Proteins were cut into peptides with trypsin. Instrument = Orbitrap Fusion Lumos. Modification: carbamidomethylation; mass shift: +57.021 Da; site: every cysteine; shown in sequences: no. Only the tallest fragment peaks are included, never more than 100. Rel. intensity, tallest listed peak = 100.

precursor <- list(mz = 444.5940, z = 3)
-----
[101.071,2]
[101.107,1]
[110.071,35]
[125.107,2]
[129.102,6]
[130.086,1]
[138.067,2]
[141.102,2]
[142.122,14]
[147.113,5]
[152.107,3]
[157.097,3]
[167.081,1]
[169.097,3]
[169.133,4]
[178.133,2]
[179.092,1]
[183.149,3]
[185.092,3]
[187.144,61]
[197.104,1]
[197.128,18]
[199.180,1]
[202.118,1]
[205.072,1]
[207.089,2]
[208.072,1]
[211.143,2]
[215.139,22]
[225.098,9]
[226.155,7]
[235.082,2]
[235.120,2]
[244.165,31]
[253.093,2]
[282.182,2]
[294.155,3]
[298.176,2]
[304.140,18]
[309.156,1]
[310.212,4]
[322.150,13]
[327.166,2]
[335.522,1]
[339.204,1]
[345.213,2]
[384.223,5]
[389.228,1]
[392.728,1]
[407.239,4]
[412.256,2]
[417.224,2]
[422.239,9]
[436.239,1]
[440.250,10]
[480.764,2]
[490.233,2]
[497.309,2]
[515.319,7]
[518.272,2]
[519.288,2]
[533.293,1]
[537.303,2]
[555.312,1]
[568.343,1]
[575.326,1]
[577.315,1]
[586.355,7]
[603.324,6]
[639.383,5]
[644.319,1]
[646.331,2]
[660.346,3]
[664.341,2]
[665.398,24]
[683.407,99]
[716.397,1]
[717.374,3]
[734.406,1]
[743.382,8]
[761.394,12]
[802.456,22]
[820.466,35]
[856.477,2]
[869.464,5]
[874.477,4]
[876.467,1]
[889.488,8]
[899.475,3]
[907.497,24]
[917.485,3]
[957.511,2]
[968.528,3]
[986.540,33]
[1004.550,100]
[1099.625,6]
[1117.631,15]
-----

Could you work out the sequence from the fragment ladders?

Charge 3+ and m/z 444.5940 put the neutral mass of the precursor at 1330.760 Da.

Series: y; read from: C-terminus; start: water plus a proton (19.018):
y1 147.113: +128.095 = K
y2 244.165: +97.052 = P
y3 345.213: +101.048 = T
y5 515.319: +170.106 = perhaps A + V, or G + L/I (order unknown)
y6 586.355: +71.036 = A
y7 683.407: +97.052 = P
y8 820.466: +137.059 = H
y9 907.497: +87.031 = S
y10 1004.550: +97.053 = P
y11 1117.631: +113.081 = L/I
MH+ minus the last y ion: 214.14 = perhaps L/I + T (order unknown)

These singly charged ions give only part of the sequence: <gap 214.14>LPSHPA<gap 170.106>TPK. Each L may be isoleucine.

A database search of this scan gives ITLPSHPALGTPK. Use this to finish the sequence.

IT weighs 214.132, for the gap of 214.14.
LG weighs 170.106, for the gap of 170.106.
Whole peptide: calculated 1330.761 Da, measured 1330.760.

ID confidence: 0.99
Interpreted peaks:
K immonium 101.107
H immonium 110.071
y(1)-H2O 129.102
y(1)-NH3 130.086
internal PA-CO 141.102
y(1) 147.113
internal PS-CO 157.097
internal PS-H2O 167.081
internal PA 169.097
internal LP-CO 183.149
internal PS 185.092
a(2) 187.144
internal SH-CO 197.104
b(2)-H2O 197.128
internal SH-H2O 207.089
internal LP 211.143
b(2) 215.139
internal SH 225.098
y(2)-H2O 226.155
internal HP 235.120
y(2) 244.165
internal PAL 282.182
internal LPS 298.176
internal PSH-H2O 304.140
b(3)-H2O 310.212
internal PSH 322.150
y(10) 3+ 335.522
internal PALG 339.204
y(3) 345.213
y(4)-H2O 384.223
internal PALGT 440.250
y(5)-H2O 497.309
y(5) 515.319
internal PALGTP 537.303
y(6)-H2O 568.343
y(6) 586.355
internal PSHPAL 603.324
y(7)-H2O 665.398
y(7) 683.407
y(8)-H2O 802.456
y(8) 820.466
y(9)-H2O 889.488
y(9) 907.497
y(10)-H2O 986.540
y(10) 1004.550
y(11)-H2O 1099.625
y(11) 1117.631